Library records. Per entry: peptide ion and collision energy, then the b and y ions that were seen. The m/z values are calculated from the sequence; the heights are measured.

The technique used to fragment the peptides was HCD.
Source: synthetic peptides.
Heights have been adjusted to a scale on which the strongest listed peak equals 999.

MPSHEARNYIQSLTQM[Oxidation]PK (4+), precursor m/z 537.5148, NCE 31
147.113 [38] y(1)
229.101 [20] b(2)
244.166 [235] y(2)
310.657 [59] y(5)^2+
362.831 [53] b(9)^3+
367.199 [17] y(6)^2+
391.201 [196] y(3)
443.212 [57] b(11)^3+
462.211 [115] b(8)^2+
472.223 [17] b(12)^3+
519.260 [206] y(4)
543.743 [852] b(9)^2+
586.286 [201] b(15)^3+
600.285 [595] b(10)^2+
611.309 [65] y(15)^3+
620.307 [999] y(5)
640.320 [23] y(16)^3+
664.314 [395] b(11)^2+
672.670 [23] y(17)^3+
707.830 [301] b(12)^2+
733.391 [141] y(6)
820.423 [288] y(7)
948.482 [54] y(8)
1086.479 [64] b(9)
1199.563 [45] b(10)

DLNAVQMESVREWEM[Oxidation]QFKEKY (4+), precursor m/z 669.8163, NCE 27
182.081 [821] y(1)
229.118 [999] b(2)
310.176 [141] y(2)
343.161 [559] b(3)
414.198 [614] b(4)
495.242 [110] y(7)^2+
635.633 [235] y(14)^3+
641.325 [289] b(6)
679.313 [433] y(15)^3+
721.999 [901] y(16)^3+
755.022 [951] y(17)^3+
778.701 [687] y(18)^3+
795.375 [166] y(11)^2+
816.716 [947] y(19)^3+
888.425 [270] y(13)^2+
952.946 [422] y(14)^2+
1018.466 [823] y(15)^2+
1082.495 [747] y(16)^2+
1132.030 [320] y(17)^2+

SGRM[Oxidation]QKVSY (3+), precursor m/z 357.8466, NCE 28
145.061 [74] b(2)
151.085 [28] b(3)^2+
182.081 [999] y(1)
269.113 [490] y(2)
301.162 [134] b(3)
352.679 [214] b(6)^2+
368.182 [31] y(3)
402.213 [466] b(7)^2+
445.729 [469] b(8)^2+
448.197 [59] b(4)
464.239 [68] y(7)^2+
492.750 [562] y(8)^2+
496.277 [84] y(4)
576.256 [240] b(5)
624.335 [28] y(5)
704.351 [122] b(6)

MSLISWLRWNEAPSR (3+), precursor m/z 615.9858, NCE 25
175.119 [18] y(1)
219.080 [127] b(2)
332.164 [146] b(3)
359.204 [35] y(3)
430.241 [52] y(4)
445.248 [68] b(4)
508.257 [71] y(8)^2+
532.280 [18] b(5)
559.283 [30] y(5)
564.799 [101] y(9)^2+
587.315 [13] b(9)^2+
657.839 [194] y(10)^2+
701.355 [999] y(11)^2+
757.897 [480] y(12)^2+
814.439 [320] y(13)^2+
831.443 [21] b(7)
857.955 [375] y(14)^2+
987.544 [19] b(8)

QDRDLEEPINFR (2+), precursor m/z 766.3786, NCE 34
175.119 [470] y(1)
244.093 [30] b(2)
322.187 [143] y(2)
400.194 [90] b(3)
436.230 [114] y(3)
443.699 [98] b(7)^2+
492.225 [102] b(8)^2+
515.221 [221] b(4)
548.767 [20] b(9)^2+
628.305 [27] b(5)
644.836 [944] y(10)^2+
646.367 [999] y(5)
702.349 [90] y(11)^2+
775.410 [348] y(6)
886.390 [597] b(7)
904.452 [248] y(7)
1017.536 [373] y(8)
1096.527 [118] b(9)
1132.563 [293] y(9)
1210.570 [135] b(10)
1357.638 [75] b(11)